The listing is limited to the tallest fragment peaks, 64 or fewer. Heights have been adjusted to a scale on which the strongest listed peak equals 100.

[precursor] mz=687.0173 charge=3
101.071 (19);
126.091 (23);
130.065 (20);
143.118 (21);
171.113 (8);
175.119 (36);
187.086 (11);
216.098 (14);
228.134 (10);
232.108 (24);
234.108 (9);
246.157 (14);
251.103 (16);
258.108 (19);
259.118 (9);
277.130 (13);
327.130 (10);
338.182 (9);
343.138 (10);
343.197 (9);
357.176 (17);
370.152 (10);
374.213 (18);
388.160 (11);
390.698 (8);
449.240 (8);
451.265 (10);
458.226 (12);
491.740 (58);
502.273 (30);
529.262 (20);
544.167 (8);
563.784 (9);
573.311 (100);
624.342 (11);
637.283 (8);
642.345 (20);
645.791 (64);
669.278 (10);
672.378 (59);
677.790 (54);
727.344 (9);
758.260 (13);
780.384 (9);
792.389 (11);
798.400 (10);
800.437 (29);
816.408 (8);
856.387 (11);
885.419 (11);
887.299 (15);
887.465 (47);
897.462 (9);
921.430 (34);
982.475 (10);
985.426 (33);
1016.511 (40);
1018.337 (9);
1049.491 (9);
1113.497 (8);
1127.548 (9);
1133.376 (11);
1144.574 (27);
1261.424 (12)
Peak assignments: y1 175.119, y2 246.157, y3 374.213, y4 502.273, y5 573.311, y6 672.378, y7 800.437, y8 887.465, y9 1016.511, y10 1144.574, b3 343.197, b4 458.226, b5 529.262, b6 642.345, b8 816.408, y10-NH3 1127.548, y10-H2O 2+ 563.784, b8-H2O 798.400, b9-H2O 897.462, b9-H2O 2+ 449.240, internal VA-CO 143.118, internal VA 171.113, internal SQ 216.098, internal VQ 228.134, internal QE 258.108, internal VQE 357.176, immonium Q 101.071
Leading candidate: (ac)-TAKDALSSVQESQVAQQAR
Estimated confidence: firm
Calculated monoisotopic mass: 2058.0342 Da; Share of listed intensity explained: 50%; Source protein: Apolipoprotein C-III (APOC3, P02656); Protein positions: 42-60; Neutral mass: 2058.030 Da

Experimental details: Source organism: Homo sapiens. Experimental condition: material: high density lipoprotein (HDL) particles; clinical group: chronic heart failure, NYHA class IIIb; fraction: SCX salt step 2 mM; method: 2D SCX/RP LC-MS/MS, Q Exactive. Cleaved with trypsin. The experiment used HCD for fragmentation.